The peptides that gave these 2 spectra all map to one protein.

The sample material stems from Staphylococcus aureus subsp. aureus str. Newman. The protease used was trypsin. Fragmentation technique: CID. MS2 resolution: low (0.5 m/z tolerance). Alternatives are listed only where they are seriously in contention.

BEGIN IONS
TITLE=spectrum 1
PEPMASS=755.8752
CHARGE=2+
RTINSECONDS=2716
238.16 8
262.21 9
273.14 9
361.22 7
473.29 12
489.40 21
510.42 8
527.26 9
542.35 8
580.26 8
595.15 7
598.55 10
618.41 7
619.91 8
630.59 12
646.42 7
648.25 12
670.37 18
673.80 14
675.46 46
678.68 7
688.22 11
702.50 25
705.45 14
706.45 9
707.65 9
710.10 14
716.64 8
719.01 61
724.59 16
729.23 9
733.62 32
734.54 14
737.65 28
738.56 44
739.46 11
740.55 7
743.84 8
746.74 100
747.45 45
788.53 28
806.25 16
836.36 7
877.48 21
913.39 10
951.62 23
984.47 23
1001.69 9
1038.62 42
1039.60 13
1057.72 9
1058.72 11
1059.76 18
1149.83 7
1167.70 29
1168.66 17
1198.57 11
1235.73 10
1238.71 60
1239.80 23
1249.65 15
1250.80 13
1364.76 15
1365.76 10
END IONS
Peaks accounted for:
262.21 → y2 +DK
361.22 → y3 +V
489.40 → y4 +K
618.41 → y5 +E
675.46 → y6 +G
788.53 → y7 +L
951.62 → y8 +Y
1038.62 → y9 +S
1167.70 → y10 +E
1238.71 → y11 +A
619.91 → y11++
670.37 → y12++ +T
273.14 → b2 +(cam)-NT
473.29 → b4 +AE
836.36 → b7 +SYL
1249.65 → b11
1364.76 → b12 +D
1149.83 → y10-H2O
542.35 → b5-H2O
705.45 → b6-H2O
746.74 → p-H2O++
1039.60 → y9 isotope
1168.66 → y10 isotope
1239.80 → y11 isotope
1250.80 → b11 isotope
1365.76 → b12 isotope
Candidate: (cam)-NTAESYLGEKVDK (0.85)

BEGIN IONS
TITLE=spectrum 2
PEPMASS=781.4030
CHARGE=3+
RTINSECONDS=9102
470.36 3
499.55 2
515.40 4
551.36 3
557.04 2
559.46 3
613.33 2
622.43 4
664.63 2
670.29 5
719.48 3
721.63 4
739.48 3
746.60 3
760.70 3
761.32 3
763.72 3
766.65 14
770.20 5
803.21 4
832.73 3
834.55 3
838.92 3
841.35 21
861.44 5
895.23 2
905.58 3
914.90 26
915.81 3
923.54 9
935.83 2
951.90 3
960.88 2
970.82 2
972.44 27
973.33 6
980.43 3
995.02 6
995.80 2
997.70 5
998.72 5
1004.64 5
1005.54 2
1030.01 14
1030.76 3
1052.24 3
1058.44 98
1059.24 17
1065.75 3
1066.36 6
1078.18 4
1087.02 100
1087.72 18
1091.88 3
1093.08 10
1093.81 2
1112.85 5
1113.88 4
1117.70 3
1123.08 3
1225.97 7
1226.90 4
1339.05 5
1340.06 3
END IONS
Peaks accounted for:
622.43 → y5
721.63 → y6 +V
997.70 → y8 +YL
1112.85 → y9 +D
1225.97 → y10 +I
1339.05 → y11 +I
670.29 → y11++
841.35 → y14++ +DQV
914.90 → y15++ +F
972.44 → y16++ +D
1030.01 → y17++ +D
1058.44 → y18++ +G
1087.02 → y19++ +G
515.40 → b5
905.58 → b8 +FDQ
1004.64 → b9 +V
1117.70 → b10 +I
1005.54 → b9 isotope
1113.88 → y9 isotope
1226.90 → y10 isotope
1340.06 → y11 isotope
Candidate: (cam)-LGGDDFDQVIIDYLVAEFKK (0.85)

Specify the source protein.
Chaperone protein DnaK (dnaK, A6QHC3).

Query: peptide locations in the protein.
NTAESYLGEKVDK (99-111), LGGDDFDQVIIDYLVAEFKK (197-216).

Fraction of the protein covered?
The coverage comes to 33 of 610 residues, or 5%.